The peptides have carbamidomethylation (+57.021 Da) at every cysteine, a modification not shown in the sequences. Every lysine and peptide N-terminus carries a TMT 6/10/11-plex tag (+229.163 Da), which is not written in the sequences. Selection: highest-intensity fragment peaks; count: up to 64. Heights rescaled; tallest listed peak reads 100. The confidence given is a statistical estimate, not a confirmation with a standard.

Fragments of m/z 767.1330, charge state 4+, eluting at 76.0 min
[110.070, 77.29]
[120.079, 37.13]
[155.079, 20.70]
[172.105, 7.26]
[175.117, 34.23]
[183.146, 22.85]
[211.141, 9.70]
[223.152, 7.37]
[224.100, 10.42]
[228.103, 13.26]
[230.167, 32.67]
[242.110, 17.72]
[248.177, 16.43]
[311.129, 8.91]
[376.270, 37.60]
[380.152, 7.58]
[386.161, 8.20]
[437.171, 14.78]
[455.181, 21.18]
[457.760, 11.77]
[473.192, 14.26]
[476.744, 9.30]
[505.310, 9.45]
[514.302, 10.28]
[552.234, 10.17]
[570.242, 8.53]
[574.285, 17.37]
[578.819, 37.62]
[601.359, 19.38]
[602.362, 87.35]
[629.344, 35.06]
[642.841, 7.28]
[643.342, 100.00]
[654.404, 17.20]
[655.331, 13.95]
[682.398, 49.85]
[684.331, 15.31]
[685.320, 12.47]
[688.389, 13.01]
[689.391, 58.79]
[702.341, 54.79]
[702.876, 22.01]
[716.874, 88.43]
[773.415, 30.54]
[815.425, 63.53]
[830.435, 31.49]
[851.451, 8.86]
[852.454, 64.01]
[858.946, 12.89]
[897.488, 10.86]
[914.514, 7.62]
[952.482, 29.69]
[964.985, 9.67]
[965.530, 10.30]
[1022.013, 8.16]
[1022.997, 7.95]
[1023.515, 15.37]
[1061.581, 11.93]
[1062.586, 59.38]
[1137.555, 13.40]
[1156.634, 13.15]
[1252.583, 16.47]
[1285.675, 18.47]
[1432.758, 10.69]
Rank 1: TNRLAELEEFINGPN[Deamidated]NAHIQQVGDR (probable)
Elemental formula: C128[13C]4H210N39[15N]O44
Monoisotopic mass: 3064.5529 Da
Intensity explained: 54%
Bond coverage: 17 of 24
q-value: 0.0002
Observed mass: 3064.503 Da
Residues the ladder does not order: T1-R3, L4-E6, Q21-D24
Peak annotations:
imm(H) 110.070
imm(F) 120.079
GP internal 155.079
y_1 175.117
cleaved tag 230.167
b_6^2 457.760
y_8^2 476.744
b_7^2 514.302
y_5 574.285
b_8^2 578.819
b_3 601.359
b_9^2 643.342
y_6-H2O 684.331
y_6-NH3 685.320
y_6 702.341
b_10^2 716.874
b_11^2 773.415
y_7 815.425
b_12^2 830.435
b_13^2 858.946
b_6-NH3 897.488
b_6 914.514
y_8 952.482
b_15^2 964.985
b_16^2 1022.013
y_9 1023.515
y_10 1137.555
b_8 1156.634
y_11 1252.583
b_9 1285.675

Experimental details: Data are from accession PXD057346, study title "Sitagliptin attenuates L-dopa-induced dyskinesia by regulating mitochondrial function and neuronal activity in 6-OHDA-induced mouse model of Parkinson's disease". The sample comes from Mus musculus. Striatal proteins digested on S-Trap with trypsin/LysC, TMT 11-plex labelled, pooled, high-pH reversed-phase fractionated into 24 fractions; nanoLC on C18 with Orbitrap Exploris 240 plus FAIMS Pro (CV -45/-60), HCD MS/MS. The sample was digested using trypsin. For these measurements the instrument was Orbitrap Exploris 240 and fragmentation was done by HCD.